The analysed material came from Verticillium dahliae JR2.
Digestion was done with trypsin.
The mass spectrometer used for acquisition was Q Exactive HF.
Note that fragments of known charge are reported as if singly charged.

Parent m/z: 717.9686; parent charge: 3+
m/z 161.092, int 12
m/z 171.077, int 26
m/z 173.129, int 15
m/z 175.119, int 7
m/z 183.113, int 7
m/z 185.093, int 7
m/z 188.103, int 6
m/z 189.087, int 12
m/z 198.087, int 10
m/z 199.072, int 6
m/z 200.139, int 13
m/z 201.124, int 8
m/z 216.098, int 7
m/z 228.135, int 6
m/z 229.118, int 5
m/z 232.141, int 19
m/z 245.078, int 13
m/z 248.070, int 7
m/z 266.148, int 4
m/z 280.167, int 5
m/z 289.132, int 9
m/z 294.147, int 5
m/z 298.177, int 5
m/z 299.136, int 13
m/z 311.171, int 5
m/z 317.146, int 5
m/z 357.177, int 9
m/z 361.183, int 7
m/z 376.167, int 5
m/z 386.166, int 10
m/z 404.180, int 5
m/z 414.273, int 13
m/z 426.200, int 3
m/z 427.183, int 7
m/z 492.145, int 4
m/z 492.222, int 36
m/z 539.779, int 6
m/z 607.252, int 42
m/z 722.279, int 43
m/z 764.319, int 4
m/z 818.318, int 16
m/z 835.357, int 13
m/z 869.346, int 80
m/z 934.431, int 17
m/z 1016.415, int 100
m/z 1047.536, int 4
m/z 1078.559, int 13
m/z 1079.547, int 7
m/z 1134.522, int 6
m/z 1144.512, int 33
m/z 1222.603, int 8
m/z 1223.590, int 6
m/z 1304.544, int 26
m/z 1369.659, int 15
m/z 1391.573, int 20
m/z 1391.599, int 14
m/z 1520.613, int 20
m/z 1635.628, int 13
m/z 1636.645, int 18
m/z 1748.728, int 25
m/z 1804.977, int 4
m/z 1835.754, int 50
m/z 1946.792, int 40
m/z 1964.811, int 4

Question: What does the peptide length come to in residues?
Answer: 18 amino acid residues.

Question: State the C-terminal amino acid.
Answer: That is arginine (R).

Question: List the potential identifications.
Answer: STQSIDESC(+57.02)KFFDDMEGR
Conf.: secure, 99%

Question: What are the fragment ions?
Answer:
* 175.119 = y1
* 232.141 = y2
* 361.183 = y3
* 492.222 = y4
* 607.252 = y5
* 722.279 = y6
* 869.346 = y7
* 1016.415 = y8
* 1144.512 = y9
* 1304.544 = y10
* 1391.573 = y11
* 1520.613 = y12
* 818.318 = y13^2
* 1748.728 = y14
* 1835.754 = y15
* 189.087 = b2
* 317.146 = b3
* 404.180 = b4
* 1946.792 = y16-17
* 171.077 = b2-18
* 299.136 = b3-18
* 386.166 = b4-18
* 764.319 = b13-18^2
* 161.092 = a2
* 173.129 = internal SI-28
* 183.113 = internal SI-18
* 188.103 = internal QS-28
* 198.087 = internal QS-18
* 201.124 = internal SI
* 216.098 = internal QS
* 229.118 = internal ID
* 245.078 = internal DE
* 248.070 = internal SC(+57.02)
* 289.132 = internal C(+57.02)K
* 376.167 = internal SC(+57.02)K

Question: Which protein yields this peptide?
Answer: Uncharacterized protein (VDGE_00223, A0A444RWV9), residues 321 to 338; number of other genes with the same peptide: 1.

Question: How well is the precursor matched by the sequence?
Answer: The deviation from the calculated m/z of 717.9701 is -2.1 ppm.